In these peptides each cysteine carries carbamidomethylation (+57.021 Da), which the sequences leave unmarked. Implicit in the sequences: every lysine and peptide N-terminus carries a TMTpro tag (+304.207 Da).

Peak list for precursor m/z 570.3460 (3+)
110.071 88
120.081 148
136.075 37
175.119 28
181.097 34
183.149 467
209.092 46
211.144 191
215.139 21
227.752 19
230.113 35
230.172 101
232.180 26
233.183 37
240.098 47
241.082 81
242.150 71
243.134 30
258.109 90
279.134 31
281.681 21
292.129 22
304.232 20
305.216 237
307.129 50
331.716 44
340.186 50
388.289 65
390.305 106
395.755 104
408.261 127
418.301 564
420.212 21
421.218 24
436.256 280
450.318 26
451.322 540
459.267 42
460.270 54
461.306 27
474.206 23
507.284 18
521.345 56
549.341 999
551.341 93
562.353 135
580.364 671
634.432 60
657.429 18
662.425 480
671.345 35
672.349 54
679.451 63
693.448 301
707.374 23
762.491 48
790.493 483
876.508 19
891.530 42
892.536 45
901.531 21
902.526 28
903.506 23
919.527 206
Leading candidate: LMLQEPLEK (prob. 99%)
Modified residues: only the fixed ones; Precursor mass error: +4.2 ppm; Intensity explained: 70%; Source protein: Cytochrome c oxidase assembly protein COX19 (COX19, Q49B96); Protein positions: 67-75; Species: Homo sapiens; Order not shown by the fragments: Q4-E5
Marked peaks: y1+ (451.322), y2+ (580.364), y3+ (693.448), y4++ (395.755), b1+ (418.301), b2+ (549.341), b3+ (662.425), b5+ (919.527), y2-H2O+ (562.353), y2-H2O++ (281.681), y5-NH3+ (902.526), a1+ (390.305), a2+ (521.345), a3+ (634.432), a5+ (891.530), int(PL-CO) (183.149), int(PL) (211.144), int(LE-CO) (215.139), int(QE-CO) (230.113), int(QE-H2O) (240.098), int(LQ) (242.150), int(LE) (243.134), int(QE) (258.109), int(EPL) (340.186), intact tag (305.216), a5+ isotope (892.536)

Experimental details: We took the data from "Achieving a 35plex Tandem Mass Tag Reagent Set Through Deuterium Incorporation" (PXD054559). Species sampled: Homo sapiens. Conditions of this sample: material: cells. Cleaved with trypsin. The technique used to fragment the peptides was HCD.